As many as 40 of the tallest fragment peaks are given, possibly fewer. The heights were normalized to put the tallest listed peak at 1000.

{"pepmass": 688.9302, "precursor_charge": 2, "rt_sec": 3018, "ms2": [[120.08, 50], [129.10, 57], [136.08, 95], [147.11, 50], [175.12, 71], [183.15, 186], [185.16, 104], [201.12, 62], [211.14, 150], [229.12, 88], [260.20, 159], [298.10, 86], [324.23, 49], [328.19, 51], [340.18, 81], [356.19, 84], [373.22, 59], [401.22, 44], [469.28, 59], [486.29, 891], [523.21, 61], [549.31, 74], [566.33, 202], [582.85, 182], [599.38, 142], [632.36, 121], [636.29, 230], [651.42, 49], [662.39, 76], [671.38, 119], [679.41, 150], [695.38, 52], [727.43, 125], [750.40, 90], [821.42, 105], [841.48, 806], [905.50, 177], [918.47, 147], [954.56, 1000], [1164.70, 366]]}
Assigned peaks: 147.11 -> y1 +K; 260.20 -> y2 +L; 486.29 -> y4 +PE; 599.38 -> y5 +L; 727.43 -> y6 +Q; 841.48 -> y7 +N; 954.56 -> y8 +L; 1164.70 -> y10 +PL; 582.85 -> y10²⁺; 129.10 -> y1-H2O; 185.16 -> a2; 183.15 -> internal PL-CO; 211.14 -> internal PL; 324.23 -> internal PLL; 340.18 -> internal LPE; 356.19 -> internal LNQ; 566.33 -> internal PLLNQ; 679.41 -> internal PLLNQL
Peptide candidates:
  LVPLLNQLPELK (confidence 0.99)
Modifications: none
Chemical formula: C65H113N15O17
Calculated mass: 1375.8439 Da
Matched intensity: 71%
Protein match: Dihydroorotase, mitochondrial (PPAR00522_LOCUS17439, A0A7S0VIZ1)
Protein positions: 212-223
Precursor neutral mass: 1375.846 Da

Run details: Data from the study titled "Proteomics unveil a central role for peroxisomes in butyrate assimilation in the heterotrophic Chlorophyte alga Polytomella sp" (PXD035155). Derived from Polytomella sp. SAG 198.80. Recorded for this sample: strain: SAG 198.80; material: cells; medium: HAP medium with acetate (1 gC/L); time: exponential growth phase. Peptides were produced with trypsin as the protease. Data were collected on Q Exactive HF.